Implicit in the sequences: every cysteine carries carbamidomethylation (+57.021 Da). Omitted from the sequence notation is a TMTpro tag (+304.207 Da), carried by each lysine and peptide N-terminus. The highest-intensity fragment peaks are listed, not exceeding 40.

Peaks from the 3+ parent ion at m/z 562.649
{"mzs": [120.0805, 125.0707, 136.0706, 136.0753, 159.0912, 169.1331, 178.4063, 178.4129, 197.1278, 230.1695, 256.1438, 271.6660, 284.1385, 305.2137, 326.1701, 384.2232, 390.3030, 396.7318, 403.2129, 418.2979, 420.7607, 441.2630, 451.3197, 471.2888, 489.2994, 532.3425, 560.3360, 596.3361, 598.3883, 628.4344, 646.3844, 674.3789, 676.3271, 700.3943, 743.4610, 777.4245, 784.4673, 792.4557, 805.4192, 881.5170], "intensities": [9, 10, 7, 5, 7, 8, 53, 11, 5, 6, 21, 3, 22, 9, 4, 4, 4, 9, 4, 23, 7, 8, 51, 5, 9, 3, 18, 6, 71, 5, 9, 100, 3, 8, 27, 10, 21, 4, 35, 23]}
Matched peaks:
451.3197,y1 +K
598.3883,y2 +F
784.4673,y3 +W
881.5170,y4 +P
441.2630,y4^2
489.2994,b2 +PS
560.3360,b3 +A
674.3789,b4 +N
805.4192,b5 +M
384.2232,y3-NH3^2
471.2888,b2-H2O
532.3425,a3
646.3844,a4
777.4245,a5
256.1438,int PW-CO
284.1385,int PW
120.0805,imm F
159.0912,imm W
305.2137,cleaved tag
Candidate sequences: {"PSANMPWFK": "99%"}
Mods: only the fixed ones; Monoisotopic mass: 1684.9256 Da; Measured neutral mass: 1684.925 Da; Stretches of unproven order: P1-S2

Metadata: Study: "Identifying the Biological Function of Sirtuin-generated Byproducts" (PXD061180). The sample was prepared from Homo sapiens. Sample details: strain: HCT116; material: cell lysate; extract: soluble fraction after 48-58 °C heat gradient; multiplexed treatments: water control, O-acetyl-ADP-ribose, ADP-ribose, nicotinamide, NAD, AMP (1 mM each). Digestion was done with trypsin. Acquired on Orbitrap Fusion Lumos with HCD.